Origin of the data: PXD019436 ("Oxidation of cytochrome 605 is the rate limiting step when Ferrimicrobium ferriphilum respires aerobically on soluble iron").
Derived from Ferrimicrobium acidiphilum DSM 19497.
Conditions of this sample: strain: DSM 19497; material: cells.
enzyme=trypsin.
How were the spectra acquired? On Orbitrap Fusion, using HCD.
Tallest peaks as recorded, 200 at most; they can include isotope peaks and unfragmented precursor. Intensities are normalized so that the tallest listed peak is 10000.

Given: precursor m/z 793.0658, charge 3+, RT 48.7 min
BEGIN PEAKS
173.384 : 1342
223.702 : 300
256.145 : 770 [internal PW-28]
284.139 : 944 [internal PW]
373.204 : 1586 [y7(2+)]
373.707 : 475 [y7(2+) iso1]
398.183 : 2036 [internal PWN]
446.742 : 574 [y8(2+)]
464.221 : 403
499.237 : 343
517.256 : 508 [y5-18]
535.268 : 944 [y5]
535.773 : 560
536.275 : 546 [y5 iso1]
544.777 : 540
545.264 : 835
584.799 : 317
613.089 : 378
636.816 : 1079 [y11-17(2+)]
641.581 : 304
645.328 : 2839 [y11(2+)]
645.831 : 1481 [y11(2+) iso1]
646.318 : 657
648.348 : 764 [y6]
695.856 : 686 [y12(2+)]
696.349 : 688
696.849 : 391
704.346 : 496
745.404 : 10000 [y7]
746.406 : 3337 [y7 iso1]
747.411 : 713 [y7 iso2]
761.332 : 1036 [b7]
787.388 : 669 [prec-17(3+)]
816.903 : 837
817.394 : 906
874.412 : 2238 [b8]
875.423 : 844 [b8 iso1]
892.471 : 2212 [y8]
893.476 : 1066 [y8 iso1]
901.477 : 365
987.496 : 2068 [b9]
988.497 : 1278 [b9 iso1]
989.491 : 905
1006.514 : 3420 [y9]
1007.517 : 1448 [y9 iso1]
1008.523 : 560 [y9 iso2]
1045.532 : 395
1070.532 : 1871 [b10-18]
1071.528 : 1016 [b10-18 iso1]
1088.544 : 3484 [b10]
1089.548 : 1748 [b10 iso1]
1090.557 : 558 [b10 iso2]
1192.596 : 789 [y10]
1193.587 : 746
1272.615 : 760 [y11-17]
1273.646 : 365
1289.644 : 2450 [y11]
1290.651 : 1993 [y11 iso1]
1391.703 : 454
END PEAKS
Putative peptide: SPVGPC(cam)YLITPWNFPLAMGTR 0.99
Mods: carbamidomethylation on C6
Elemental formula: C110H165N27O28S2
Theoretical neutral mass: 2376.1759 Da
Intensity explained: 83%
Bond coverage: 10 of 20
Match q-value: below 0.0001
Taxon: Ferrimicrobium acidiphilum
Order taken from the database: S1-Y7, A17-R21